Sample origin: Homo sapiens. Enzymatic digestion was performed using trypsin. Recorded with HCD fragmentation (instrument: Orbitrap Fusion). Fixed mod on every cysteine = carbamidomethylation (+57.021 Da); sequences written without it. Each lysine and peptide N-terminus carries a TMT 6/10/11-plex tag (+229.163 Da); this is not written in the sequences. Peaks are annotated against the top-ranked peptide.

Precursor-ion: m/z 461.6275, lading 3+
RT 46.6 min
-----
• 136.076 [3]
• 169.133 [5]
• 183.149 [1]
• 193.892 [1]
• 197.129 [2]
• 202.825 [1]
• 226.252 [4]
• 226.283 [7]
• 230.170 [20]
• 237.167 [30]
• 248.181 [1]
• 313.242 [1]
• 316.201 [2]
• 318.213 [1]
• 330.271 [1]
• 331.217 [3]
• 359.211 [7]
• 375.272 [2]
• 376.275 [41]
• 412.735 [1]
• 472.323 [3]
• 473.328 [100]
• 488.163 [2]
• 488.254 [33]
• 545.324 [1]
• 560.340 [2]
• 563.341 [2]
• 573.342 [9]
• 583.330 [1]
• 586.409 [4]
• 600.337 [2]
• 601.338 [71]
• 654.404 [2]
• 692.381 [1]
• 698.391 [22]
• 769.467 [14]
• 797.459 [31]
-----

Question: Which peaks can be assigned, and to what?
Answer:
- 376.275: y1
- 473.328: y2
- 237.167: y2++
- 586.409: y3
- 359.211: b1
- 488.254: b2
- 601.338: b3
- 698.391: b4
- 797.459: b5
- 583.330: b3-H2O
- 331.217: a1
- 573.342: a3
- 769.467: a5
- 169.133: PV-CO internal
- 197.129: PV internal
- 230.170: whole tag

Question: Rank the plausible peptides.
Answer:
1. EELPVIPK 99%

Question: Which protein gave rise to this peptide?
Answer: Coiled-coil domain-containing protein 86 (CCDC86, Q9H6F5), residues 230 to 237.

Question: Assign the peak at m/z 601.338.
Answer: m/z 601.338 is identified as b3, representing the first 3 residues (EEL), charge 1+.